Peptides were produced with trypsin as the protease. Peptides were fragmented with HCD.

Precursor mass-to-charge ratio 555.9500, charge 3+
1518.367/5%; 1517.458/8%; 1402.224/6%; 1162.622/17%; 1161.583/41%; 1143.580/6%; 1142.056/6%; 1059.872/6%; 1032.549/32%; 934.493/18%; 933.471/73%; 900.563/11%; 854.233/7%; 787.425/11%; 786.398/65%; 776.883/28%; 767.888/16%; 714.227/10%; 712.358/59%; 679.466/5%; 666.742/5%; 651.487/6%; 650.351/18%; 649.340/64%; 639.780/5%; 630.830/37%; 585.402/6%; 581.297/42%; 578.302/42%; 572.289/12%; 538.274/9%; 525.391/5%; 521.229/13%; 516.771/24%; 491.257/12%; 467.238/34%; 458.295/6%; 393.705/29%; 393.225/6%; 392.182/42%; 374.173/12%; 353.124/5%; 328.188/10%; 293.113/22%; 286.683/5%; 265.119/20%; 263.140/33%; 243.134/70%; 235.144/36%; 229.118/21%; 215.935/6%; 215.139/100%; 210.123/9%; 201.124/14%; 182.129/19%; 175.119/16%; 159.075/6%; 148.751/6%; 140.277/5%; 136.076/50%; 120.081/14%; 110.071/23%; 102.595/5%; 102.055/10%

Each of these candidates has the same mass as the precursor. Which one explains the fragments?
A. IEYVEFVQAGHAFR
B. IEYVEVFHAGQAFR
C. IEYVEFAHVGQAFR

Answer: B (IEYVEVFHAGQAFR).

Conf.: almost certain, 99%
Peak assignments: {"102.055": "imm(E)", "110.071": "imm(H)", "120.081": "imm(F)", "136.076": "imm(Y)", "175.119": "y(1)", "201.124": "internal-VE-CO", "215.139": "a(2)", "229.118": "internal-VE", "235.144": "internal-YV-CO", "243.134": "b(2)", "263.140": "internal-YV", "265.119": "internal-EY-CO", "293.113": "internal-EY", "328.188": "internal-VEV", "374.173": "internal-EYV-H2O", "392.182": "internal-EYV", "393.225": "y(3)", "393.705": "y(7)++", "467.238": "y(8)++", "516.771": "y(9)++", "572.289": "y(10)-H2O++", "578.302": "y(5)", "581.297": "y(10)++", "630.830": "y(11)++", "649.340": "y(6)", "712.358": "y(12)++", "767.888": "y(13)-H2O++", "776.883": "y(13)++", "786.398": "y(7)", "933.471": "y(8)", "1032.549": "y(9)", "1143.580": "y(10)-H2O", "1161.583": "y(10)"}